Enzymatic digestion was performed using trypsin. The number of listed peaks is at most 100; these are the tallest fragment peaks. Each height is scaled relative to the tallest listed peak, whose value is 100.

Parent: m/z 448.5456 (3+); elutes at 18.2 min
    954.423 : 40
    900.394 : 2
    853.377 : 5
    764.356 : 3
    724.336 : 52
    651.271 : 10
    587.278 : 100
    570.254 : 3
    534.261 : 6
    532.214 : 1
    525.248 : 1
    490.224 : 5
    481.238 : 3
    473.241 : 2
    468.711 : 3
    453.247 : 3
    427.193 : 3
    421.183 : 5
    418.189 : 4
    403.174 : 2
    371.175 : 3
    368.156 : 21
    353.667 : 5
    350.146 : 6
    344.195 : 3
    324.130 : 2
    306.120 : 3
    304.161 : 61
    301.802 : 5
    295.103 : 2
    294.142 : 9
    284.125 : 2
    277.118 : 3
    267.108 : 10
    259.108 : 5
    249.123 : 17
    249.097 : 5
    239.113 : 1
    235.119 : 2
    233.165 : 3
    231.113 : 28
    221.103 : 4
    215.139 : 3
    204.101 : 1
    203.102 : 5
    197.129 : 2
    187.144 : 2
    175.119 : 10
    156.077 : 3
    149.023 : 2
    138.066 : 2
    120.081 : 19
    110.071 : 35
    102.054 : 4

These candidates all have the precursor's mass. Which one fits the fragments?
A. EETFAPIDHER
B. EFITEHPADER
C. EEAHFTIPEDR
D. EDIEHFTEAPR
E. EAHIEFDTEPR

Answer: B
Per candidate, the matched b and y ions number 2 for A, 11 for B, 1 for C, 1 for D and 2 for E.

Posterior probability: 99%
Fragment matches:
| m/z | ion |
|---|---|
| 102.054 | a1 |
| 110.071 | imm(H) |
| 120.081 | imm(F) |
| 175.119 | y1 |
| 187.144 | internal IT-28 |
| 197.129 | internal IT-18 |
| 215.139 | internal IT |
| 235.119 | internal HP |
| 239.113 | internal EH-28 |
| 249.097 | internal EH-18 |
| 249.123 | a2 |
| 259.108 | b2-18 |
| 267.108 | internal EH |
| 277.118 | b2 |
| 284.125 | internal PAD |
| 294.142 | y5^2 |
| 304.161 | y2 |
| 350.146 | internal TEH-18 |
| 353.667 | y6-18^2 |
| 368.156 | internal TEH |
| 418.189 | y7-18^2 |
| 421.183 | internal HPAD |
| 427.193 | y7^2 |
| 468.711 | y8-18^2 |
| 473.241 | b4-18 |
| 481.238 | internal ITEH |
| 490.224 | y4 |
| 525.248 | y9-18^2 |
| 534.261 | y9^2 |
| 570.254 | y5-17 |
| 587.278 | y5 |
| 724.336 | y6 |
| 853.377 | y7 |
| 954.423 | y8 |